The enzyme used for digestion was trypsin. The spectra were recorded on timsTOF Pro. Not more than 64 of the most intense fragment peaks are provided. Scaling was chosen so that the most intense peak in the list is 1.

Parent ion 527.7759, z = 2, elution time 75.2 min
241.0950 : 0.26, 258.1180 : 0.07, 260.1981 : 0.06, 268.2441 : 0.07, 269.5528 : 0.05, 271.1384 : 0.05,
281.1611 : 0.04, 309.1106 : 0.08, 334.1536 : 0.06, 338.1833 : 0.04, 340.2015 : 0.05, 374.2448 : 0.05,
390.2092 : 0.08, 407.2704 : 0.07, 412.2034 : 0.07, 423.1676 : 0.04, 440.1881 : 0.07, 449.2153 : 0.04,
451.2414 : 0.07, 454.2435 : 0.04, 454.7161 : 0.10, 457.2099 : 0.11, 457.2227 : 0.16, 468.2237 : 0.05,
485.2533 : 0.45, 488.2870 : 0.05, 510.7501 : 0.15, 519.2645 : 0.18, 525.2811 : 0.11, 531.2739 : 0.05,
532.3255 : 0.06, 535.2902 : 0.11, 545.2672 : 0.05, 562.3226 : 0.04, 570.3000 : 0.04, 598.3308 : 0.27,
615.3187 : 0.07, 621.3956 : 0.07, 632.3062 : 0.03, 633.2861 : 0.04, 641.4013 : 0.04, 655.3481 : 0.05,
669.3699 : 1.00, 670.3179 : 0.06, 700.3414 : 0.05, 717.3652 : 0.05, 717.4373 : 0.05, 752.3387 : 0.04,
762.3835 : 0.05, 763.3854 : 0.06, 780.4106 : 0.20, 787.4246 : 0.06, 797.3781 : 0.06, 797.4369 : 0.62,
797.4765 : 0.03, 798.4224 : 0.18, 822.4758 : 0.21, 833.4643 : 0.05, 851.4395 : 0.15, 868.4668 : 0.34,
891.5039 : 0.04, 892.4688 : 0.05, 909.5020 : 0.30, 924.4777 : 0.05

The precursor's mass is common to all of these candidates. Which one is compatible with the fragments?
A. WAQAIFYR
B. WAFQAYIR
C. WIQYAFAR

A = WAQAIFYR.

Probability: 99%
Annotated peaks:
y5	669.37
y6	797.44
y3	485.25
y7	868.47
y4	598.33
y6-NH3	780.41
prec-NH3++	519.26
b4	457.22
y7-NH3	851.44
b4-NH3	440.19
b6	717.37
y3-NH3	468.22
b6-NH3	700.34
internal AQA	271.14
y2	338.18
b5	570.30